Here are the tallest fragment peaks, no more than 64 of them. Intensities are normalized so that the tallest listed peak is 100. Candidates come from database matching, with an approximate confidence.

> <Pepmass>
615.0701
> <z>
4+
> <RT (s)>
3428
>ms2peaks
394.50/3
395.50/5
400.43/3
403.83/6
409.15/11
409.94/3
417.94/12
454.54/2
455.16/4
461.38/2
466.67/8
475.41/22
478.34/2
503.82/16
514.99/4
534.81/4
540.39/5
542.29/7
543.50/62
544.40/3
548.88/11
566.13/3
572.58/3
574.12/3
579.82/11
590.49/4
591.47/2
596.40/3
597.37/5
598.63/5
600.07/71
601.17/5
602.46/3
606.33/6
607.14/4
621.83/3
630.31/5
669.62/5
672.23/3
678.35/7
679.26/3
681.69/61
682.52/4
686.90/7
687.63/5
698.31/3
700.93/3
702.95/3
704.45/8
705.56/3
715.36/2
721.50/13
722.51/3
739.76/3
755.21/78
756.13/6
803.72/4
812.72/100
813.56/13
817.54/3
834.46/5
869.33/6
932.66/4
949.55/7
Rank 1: QHVLENLDFYLGQLAENVAKR - 99%
Monoisotopic mass: 2456.2812 Da; Protein's organism: Bacillus subtilis; Order taken from the database: Q1-L4, E5-N6, G12-R21
Peaks accounted for:
543.50,y10^2
600.07,y11^2
681.69,y12^2
755.21,y13^2
503.82,y13^3
812.72,y14^2
579.82,y15^3
478.34,b4
721.50,b6
834.46,b7
417.94,b7^2
949.55,b8
475.41,b8^2
548.88,b9^2
722.51,b6+i

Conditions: Biological source: Bacillus subtilis subsp. subtilis str. 168. Experimental condition: strain: 168 trp+; material: cells (intracellular proteins); extract: Arg-C digest; method: LTQ Orbitrap Elite, CID. The method of fragmentation was CID. MS2 resolution: low (0.5 m/z tolerance).